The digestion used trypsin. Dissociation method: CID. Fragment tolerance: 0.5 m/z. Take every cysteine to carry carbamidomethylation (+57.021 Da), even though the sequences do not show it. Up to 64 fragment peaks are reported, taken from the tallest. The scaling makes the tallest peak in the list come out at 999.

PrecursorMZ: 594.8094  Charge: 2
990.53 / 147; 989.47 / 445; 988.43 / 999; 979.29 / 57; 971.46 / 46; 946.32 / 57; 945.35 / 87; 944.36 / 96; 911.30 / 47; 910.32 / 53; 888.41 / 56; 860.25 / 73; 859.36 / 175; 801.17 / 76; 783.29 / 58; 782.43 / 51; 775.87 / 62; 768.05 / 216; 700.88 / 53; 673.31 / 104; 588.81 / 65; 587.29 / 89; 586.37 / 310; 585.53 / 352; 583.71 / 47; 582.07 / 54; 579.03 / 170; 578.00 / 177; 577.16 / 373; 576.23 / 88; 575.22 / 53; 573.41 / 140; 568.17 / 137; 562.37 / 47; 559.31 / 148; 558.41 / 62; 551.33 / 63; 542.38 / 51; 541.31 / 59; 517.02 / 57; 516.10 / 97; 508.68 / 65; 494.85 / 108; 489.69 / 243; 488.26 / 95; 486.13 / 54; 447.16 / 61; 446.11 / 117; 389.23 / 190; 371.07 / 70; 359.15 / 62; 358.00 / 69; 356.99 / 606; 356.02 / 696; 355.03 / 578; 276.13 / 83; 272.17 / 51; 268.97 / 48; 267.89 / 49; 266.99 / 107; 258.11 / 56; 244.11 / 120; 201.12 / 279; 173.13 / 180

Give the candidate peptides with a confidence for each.
TVEDANAVIEK
Confidence: 99%

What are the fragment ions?
* 173.13 = a2
* 201.12 = b2
* 258.11 = y2-H2O
* 276.13 = y2
* 389.23 = y3
* 488.26 = y4
* 494.85 = y9^2
* 516.10 = b5
* 541.31 = y5-H2O
* 559.31 = y5
* 585.53 = prec-H2O^2
* 673.31 = y6
* 782.43 = b8-H2O
* 783.29 = b8-NH3
* 859.36 = y8
* 860.25 = y8 isotope
* 971.46 = y9-NH3
* 988.43 = y9
* 989.47 = y9 isotope

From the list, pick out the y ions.
y2, y3, y4, y5, y6, y8 and y9.

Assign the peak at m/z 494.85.
The ion y9^2 gives the peak at m/z 494.85; it corresponds to the last 9 residues (EDANAVIEK), charge 2+.